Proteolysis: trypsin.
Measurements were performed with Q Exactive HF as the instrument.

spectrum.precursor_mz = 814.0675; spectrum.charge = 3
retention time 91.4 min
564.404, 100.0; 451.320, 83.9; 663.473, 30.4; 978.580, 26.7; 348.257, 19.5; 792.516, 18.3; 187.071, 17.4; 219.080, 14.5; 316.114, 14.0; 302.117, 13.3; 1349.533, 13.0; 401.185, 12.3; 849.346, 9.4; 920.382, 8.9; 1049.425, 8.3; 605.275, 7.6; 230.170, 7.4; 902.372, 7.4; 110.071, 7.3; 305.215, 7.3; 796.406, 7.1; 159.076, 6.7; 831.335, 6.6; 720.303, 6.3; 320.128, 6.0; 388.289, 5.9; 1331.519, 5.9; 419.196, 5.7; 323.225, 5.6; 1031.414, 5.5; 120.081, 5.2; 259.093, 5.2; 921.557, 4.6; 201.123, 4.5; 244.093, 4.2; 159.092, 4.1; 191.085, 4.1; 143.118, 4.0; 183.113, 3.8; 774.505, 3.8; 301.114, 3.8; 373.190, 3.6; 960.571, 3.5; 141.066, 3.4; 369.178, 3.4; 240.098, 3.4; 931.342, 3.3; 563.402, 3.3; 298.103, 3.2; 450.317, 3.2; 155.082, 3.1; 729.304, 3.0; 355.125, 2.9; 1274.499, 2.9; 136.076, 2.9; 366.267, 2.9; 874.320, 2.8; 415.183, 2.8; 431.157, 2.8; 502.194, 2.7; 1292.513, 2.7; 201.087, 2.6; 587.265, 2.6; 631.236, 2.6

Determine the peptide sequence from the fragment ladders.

Precursor m/z 814.0675, charge 3+, neutral mass 2439.181 Da.

Stepping through the y ions from the C-terminus, beginning from water plus a proton (19.018):
y1 451.320: +432.302 = K(+304.21)
y2 564.404: +113.084 = L/I
y3 663.473: +99.069 = V
y4 792.516: +129.043 = E
y5 921.557: +129.041 = E
y6 978.580: +57.023 = G
From the final y ion to the full peptide (MH+): 1461.61 = a gap of unknown composition

Take a proton (1.007) as the start and read the b series from the N-terminus:
b2 219.080: +218.073 = a gap (could be A + M(+15.99), or M + S, in either order)
b3 320.128: +101.048 = T
b4 419.196: +99.068 = V
b5 605.275: +186.079 = W
b6 720.303: +115.028 = D
b7 849.346: +129.043 = E
b8 920.382: +71.036 = A
b9 1049.425: +129.043 = E
b11 1292.513: +243.088 = a gap (could be D + Q, or E + N, or G + W, in either order)
b12 1349.533: +57.020 = G

Joining the ladders at b 1349.533 and y 978.580: 113.08 = L/I

What the steps support is <218.073>TVWDEAE<243.088>GLGEEVLK(+304.21); they leave the rest open. L stands for leucine or isoleucine, which have the same mass.

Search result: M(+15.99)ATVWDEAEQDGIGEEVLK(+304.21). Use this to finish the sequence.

M(+15.99)A accounts for the 218.073 gap (calc. 218.073).
QD accounts for the 243.088 gap (calc. 243.086).
Peptide mass: 2439.180 Da (calculated).

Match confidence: 0.99
Assignments:
y1: 451.320
y2: 564.404
y3: 663.473
y4: 792.516
y5: 921.557
y6: 978.580
b2: 219.080
b3: 320.128
b4: 419.196
b5: 605.275
b6: 720.303
b7: 849.346
b8: 920.382
b9: 1049.425
b11: 1292.513
b12: 1349.533
y4-18: 774.505
y6-18: 960.571
b2-64: 155.082
b3-18: 302.117
b4-18: 401.185
b5-18: 587.265
b7-18: 831.335
b8-18: 902.372
b9-18: 1031.414
b11-18: 1274.499
b12-18: 1331.519
a2: 191.085
GE-28 internal: 159.076
TV-18 internal: 183.113
GE internal: 187.071
EA internal: 201.087
TV internal: 201.123
QD internal: 244.093
EE internal: 259.093
DEA-18 internal: 298.103
QDG internal: 301.114
DEA internal: 316.114
GEEV internal: 415.183
WDE internal: 431.157
WDEA internal: 502.194
imm. W: 159.092
intact tag: 305.215